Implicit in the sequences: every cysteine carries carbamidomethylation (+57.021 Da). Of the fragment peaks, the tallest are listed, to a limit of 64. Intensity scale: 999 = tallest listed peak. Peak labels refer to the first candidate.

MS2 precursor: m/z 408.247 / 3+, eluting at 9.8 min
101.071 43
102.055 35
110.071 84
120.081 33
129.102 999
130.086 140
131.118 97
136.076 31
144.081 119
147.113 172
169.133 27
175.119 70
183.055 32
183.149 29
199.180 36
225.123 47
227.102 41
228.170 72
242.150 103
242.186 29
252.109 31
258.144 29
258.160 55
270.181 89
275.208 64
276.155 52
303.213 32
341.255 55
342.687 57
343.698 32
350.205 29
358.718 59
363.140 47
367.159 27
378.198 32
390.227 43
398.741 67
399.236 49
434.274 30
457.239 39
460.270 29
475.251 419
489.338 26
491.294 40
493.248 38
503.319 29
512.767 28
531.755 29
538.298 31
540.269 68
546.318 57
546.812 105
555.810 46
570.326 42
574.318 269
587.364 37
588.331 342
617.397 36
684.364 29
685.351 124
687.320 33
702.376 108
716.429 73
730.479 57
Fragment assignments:
101.07 → imm Q
110.07 → imm H
129.10 → y1-H2O
130.09 → y1-NH3
147.11 → y1
225.12 → b2-NH3
242.15 → b2
275.21 → y2
434.27 → y7++
489.34 → y4
491.29 → y8++
493.25 → b4
546.32 → y9-H2O++
546.81 → y9-NH3++
617.40 → y5
730.48 → y6
Best match: IQNHIQTLKK (99%)
Calculated monoisotopic mass: 1221.7194 Da | Explained intensity: 39% | Bond coverage: 7 of 9 | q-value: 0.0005 | Order taken from the database: I1-Q2, T7-L8

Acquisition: The biological material was derived from Homo sapiens. Protein digestion was performed with trypsin. Instrument used: Q Exactive. Fragmentation used: HCD.